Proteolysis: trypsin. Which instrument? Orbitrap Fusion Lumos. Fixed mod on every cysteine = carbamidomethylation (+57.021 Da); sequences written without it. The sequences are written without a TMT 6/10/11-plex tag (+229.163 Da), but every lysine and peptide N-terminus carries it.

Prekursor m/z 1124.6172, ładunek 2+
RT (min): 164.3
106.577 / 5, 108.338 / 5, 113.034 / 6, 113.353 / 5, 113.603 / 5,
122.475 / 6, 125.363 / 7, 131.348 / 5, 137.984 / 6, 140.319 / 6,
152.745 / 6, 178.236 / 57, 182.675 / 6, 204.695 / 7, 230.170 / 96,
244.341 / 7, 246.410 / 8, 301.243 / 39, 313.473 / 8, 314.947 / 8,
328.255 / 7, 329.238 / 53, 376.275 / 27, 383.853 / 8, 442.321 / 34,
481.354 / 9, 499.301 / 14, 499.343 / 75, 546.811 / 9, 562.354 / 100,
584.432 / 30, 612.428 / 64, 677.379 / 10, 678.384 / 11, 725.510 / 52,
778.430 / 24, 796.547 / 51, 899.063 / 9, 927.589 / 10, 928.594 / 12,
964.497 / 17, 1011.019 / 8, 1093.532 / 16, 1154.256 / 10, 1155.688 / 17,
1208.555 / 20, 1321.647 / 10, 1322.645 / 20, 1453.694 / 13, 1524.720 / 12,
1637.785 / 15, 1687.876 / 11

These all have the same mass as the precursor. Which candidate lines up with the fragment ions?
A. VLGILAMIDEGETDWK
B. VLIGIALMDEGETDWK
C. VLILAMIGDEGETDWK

Best fit: A
The number of matched b and y ions is 16 for A, 13 for B and 10 for C.

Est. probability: 99%
Peak annotations: 562.354 y2 | 230.170 intact tag | 499.343 b3 | 612.428 b4 | 329.238 b1 | 725.510 b5 | 796.547 b6 | 301.243 a1 | 442.321 b2 | 584.432 a4 | 376.275 y1 | 778.430 y4 | 1208.555 y8 | 964.497 y6 | 1155.688 b9 | 1093.532 y7 | 928.594 b7 isotope | 927.589 b7 | 1321.647 y9 | 677.379 y3